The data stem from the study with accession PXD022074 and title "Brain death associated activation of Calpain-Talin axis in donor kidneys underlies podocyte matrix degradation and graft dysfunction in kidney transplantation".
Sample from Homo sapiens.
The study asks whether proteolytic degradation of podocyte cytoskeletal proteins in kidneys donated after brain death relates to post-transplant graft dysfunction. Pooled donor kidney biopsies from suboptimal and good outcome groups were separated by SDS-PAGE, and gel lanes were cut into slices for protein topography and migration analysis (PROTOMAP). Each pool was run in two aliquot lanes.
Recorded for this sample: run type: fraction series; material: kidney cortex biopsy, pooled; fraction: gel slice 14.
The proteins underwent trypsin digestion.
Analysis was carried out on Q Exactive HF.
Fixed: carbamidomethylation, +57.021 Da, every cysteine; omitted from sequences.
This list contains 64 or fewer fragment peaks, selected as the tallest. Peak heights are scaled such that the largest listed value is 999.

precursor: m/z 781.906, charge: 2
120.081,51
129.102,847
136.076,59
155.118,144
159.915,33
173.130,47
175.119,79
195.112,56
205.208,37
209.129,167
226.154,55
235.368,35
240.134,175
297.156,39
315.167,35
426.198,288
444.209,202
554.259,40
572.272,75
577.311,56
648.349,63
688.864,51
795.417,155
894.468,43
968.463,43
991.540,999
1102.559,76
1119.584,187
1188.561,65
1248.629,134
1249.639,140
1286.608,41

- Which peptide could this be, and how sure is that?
  GEKEQPVFAMTGLR
Assignment confidence: high, 99%

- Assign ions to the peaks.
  {"y1": 175.119, "y5": 577.311, "y6": 648.349, "y7": 795.417, "y9": 991.540, "y10": 1119.584, "y11": 1248.629, "y12++": 688.864, "b3": 315.167, "b4": 444.209, "b5": 572.272, "y10-NH3": 1102.559, "b3-H2O": 297.156, "b4-H2O": 426.198, "b5-H2O": 554.259, "immonium F": 120.081, "y11 13C": 1249.639}

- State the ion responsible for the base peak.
  The ion y9 gives the peak at m/z 991.540; it corresponds to the last 9 residues (PVFAMTGLR), charge 1+.